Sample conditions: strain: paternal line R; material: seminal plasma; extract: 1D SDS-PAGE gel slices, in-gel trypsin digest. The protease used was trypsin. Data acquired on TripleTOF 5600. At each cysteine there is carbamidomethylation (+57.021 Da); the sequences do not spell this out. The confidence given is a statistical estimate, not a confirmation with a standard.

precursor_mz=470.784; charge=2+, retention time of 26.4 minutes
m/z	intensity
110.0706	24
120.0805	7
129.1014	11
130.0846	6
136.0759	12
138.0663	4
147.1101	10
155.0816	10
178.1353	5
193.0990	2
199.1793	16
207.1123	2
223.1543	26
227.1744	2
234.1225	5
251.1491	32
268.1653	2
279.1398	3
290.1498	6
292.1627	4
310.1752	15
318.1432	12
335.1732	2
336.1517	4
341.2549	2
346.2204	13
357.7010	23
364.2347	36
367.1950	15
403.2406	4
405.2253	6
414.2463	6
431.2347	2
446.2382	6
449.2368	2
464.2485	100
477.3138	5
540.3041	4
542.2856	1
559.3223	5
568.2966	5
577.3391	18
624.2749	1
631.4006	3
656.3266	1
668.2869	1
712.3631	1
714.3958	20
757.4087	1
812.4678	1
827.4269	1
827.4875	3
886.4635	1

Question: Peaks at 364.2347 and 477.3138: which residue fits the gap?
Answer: For a gap of 113.0791, the match is leucine or isoleucine (L/I), with residue mass 113.0841.

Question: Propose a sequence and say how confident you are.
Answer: LIHLPGYK - 0.99

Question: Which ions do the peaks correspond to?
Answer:
  110.0706 H immonium
  129.1014 y(1)-18
  130.0846 y(1)-17
  136.0759 Y immonium
  147.1101 y(1)
  155.0816 int(PG)
  199.1793 a(2)
  223.1543 int(IH-28)
  227.1744 b(2)
  251.1491 int(IH)
  268.1653 int(LPG)
  310.1752 y(2)
  318.1432 int(PGY)
  346.2204 b(3)-18
  357.7010 y(6)(2+)
  364.2347 b(3)
  367.1950 y(3)
  405.2253 int(HLPG)
  414.2463 y(7)(2+)
  446.2382 y(4)-18
  464.2485 y(4)
  477.3138 b(4)
  577.3391 y(5)
  631.4006 b(6)
  714.3958 y(6)
  827.4875 y(7)

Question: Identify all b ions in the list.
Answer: b2, b3, b4 and b6.

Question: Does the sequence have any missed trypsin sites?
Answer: No missed sites.

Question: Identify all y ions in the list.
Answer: y1, y2, y3, y4, y5, y6 and y7.